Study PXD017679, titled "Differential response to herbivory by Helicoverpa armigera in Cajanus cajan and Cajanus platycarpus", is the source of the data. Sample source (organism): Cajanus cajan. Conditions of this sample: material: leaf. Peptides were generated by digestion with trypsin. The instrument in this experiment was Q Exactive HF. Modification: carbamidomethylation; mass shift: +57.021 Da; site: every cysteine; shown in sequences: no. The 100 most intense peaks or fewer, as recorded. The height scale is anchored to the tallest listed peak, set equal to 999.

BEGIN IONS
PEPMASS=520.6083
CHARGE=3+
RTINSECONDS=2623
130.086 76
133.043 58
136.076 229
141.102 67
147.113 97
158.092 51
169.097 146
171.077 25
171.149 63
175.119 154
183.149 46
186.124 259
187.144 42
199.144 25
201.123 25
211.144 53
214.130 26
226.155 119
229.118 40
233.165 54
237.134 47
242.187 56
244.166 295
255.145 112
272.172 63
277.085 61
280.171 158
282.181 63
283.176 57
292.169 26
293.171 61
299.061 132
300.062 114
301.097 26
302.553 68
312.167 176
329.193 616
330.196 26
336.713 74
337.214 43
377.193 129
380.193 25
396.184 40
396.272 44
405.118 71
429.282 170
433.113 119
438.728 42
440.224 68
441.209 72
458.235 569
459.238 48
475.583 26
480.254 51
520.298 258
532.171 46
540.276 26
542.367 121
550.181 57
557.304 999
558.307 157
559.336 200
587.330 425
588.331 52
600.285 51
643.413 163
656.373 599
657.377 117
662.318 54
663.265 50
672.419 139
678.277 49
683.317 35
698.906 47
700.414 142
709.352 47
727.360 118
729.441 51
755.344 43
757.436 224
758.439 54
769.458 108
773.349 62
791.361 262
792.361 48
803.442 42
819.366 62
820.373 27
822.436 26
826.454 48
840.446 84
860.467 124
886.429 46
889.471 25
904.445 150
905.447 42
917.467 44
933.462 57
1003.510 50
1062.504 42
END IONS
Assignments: y1-17 at 158.092, int(VV-28) at 171.149, y1 at 175.119, int(VV) at 199.144, int(VE-28) at 201.123, int(VE) at 229.118, b2 at 242.187, y2-17 at 255.145, y2 at 272.172, int(M[Oxidation]E) at 277.085, y3-17 at 312.167, y3 at 329.193, y3 iso1 at 330.196, b7^2 at 396.184, y4-18 at 440.224, y4-17 at 441.209, y4 at 458.235, y4 iso1 at 459.238, y5-17 at 540.276, y5 at 557.304, y5 iso1 at 558.307, y6 at 656.373, y6 iso1 at 657.377, b6 at 662.318, b7-64 at 727.360, y7 at 769.458, b7-18 at 773.349, b7 at 791.361, b7 iso1 at 792.361, b8-64 at 840.446, b8-18 at 886.429, b8 at 904.445, b8 iso1 at 905.447, b9 at 1003.510
Matches:
#1 LKM[Oxidation]EGSEIVVEGPR, almost certain, 99%
PTMs: oxidation on M3 | Molecular formula: C66H114N18O23S | Calculated monoisotopic mass: 1558.8025 Da | Error: +0.4 ppm | Intensity explained: 47% | Bond coverage: 9 of 13 | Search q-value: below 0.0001 | Source protein: PGR5-like protein 1A, chloroplastic (KK1_002704, A0A151SNV3) | Position in protein: 169-182 | Taxon: Cajanus cajan | Measured neutral mass: 1558.803 Da